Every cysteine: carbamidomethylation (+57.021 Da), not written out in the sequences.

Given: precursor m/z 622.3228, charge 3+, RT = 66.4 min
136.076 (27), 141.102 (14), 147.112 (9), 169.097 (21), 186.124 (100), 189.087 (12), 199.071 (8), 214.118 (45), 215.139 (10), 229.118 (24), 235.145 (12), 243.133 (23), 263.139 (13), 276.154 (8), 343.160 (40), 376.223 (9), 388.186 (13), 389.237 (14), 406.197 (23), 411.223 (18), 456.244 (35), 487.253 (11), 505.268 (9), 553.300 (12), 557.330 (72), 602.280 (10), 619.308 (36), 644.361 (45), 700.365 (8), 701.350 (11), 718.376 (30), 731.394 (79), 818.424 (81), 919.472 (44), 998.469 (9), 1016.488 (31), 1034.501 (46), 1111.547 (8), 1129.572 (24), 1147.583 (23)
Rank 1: NVELYVLDTSSSPALEK
Posterior probability: 99%
Theoretical neutral mass: 1863.9466 Da; Error: -0.0 ppm; Explained intensity: 96%; Backbone bonds with an ion: 14 of 16; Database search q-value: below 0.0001; From protein: assimilatory sulfite reductase (NADPH) (SMACR_00661, A0A8S8ZWQ2); Location: 515-531; Protein's organism: Sordaria macrospora; Neutral mass: 1863.947 Da
Fragment assignments: 136.08 is immonium Y | 141.10 is int PA-CO | 147.11 is y1 | 169.10 is int PA | 186.12 is a2 | 189.09 is int TS | 214.12 is b2 | 215.14 is int EL-CO | 229.12 is int VE | 235.15 is int YV-CO | 243.13 is int EL | 263.14 is int YV | 276.15 is y2 | 343.16 is b3 | 376.22 is int LYV | 388.19 is int ELY-H2O | 389.24 is y3 | 406.20 is int ELY | 411.22 is int PALE | 456.24 is b4 | 505.27 is int VELY | 557.33 is y5 | 602.28 is b5-NH3 | 619.31 is b5 | 644.36 is y6 | 700.37 is b6-H2O | 701.35 is b6-NH3 | 718.38 is b6 | 731.39 is y7 | 818.42 is y8 | 919.47 is y9 | 1016.49 is y10-H2O | 1034.50 is y10 | 1129.57 is y11-H2O | 1147.58 is y11

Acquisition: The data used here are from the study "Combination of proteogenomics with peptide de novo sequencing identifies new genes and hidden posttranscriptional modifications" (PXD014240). The sample was sourced from Sordaria macrospora. The protease used was trypsin.